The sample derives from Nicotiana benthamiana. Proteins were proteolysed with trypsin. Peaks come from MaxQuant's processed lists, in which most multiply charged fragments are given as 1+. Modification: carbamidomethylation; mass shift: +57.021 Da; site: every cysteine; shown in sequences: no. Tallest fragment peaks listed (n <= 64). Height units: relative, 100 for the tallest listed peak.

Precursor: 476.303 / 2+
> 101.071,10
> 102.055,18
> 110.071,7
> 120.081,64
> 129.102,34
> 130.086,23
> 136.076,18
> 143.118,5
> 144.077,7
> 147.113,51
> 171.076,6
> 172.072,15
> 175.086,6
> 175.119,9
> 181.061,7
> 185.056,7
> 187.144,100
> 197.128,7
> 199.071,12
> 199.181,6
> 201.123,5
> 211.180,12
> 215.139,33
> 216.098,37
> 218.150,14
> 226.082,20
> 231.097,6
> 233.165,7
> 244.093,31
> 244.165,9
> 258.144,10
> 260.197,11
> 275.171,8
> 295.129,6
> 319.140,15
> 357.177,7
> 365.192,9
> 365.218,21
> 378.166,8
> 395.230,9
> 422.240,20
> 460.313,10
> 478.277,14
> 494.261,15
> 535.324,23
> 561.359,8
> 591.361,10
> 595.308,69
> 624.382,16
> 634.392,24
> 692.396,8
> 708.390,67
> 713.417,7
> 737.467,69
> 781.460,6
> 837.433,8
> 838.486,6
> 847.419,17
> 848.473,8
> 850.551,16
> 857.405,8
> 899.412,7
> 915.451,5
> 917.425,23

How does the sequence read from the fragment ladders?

The precursor, m/z 476.303 with charge state 2+, has neutral mass 950.591 Da.

y ladder as read from the C-terminus, with water plus a proton (19.018) as the base:
y1 147.113: +128.095 = K
y2 260.197: +113.084 = L/I
y ion 624.382: +364.185 = residues left unassigned
y ion 737.467: +113.085 = L/I
y ion 850.551: +113.084 = L/I
MH+ - last y ion: 101.05 = T

Combined: TLL<gap 364.185>LK. These steps give only the mass of each gap. Leu and Ile weigh the same, so both are written L.

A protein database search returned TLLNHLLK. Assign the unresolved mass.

364.185 = NHL (calculated 364.186)
Its calculated mass is 950.591 Da, and the precursor gives 950.591.

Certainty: almost certain, 99%
Fragment assignments: 110.071 [imm H], 129.102 [y1-H2O], 130.086 [y1-NH3], 147.113 [y1], 187.144 [a2], 197.128 [b2-H2O], 215.139 [b2], 260.197 [y2], 365.192 [internal LNH], 478.277 [internal LLNH], 624.382 [y5], 737.467 [y6], 850.551 [y7]